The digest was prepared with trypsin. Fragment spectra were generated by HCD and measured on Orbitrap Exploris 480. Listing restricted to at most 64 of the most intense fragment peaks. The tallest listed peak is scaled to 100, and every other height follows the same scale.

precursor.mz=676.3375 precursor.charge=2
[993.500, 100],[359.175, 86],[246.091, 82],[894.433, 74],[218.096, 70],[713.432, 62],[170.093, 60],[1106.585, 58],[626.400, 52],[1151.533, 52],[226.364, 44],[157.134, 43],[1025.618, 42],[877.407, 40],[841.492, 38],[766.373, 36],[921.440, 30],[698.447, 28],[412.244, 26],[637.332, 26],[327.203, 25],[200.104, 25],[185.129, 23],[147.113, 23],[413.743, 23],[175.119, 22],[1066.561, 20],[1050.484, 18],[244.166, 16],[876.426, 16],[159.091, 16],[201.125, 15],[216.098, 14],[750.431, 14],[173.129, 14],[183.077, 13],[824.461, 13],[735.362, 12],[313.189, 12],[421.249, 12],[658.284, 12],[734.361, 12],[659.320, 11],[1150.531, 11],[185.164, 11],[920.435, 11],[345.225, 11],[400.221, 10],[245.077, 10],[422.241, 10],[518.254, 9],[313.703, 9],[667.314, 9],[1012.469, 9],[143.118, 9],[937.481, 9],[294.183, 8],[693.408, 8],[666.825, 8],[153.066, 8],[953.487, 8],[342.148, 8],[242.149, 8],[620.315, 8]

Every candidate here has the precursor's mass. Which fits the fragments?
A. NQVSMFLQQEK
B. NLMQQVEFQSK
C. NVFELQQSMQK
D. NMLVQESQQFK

NMLVQESQQFK, listed as D. Matching b and y ions: 1 for A, 3 for B, 1 for C and 10 for D.

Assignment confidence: very strong, 99%
Ion assignments:
147.113,y1
218.096,a2
246.091,b2
294.183,y2
342.148,b3-NH3
359.175,b3
422.241,y3
637.332,y5
766.373,y6
876.426,y7-H2O
877.407,y7-NH3
894.433,y7
993.500,y8
1106.585,y9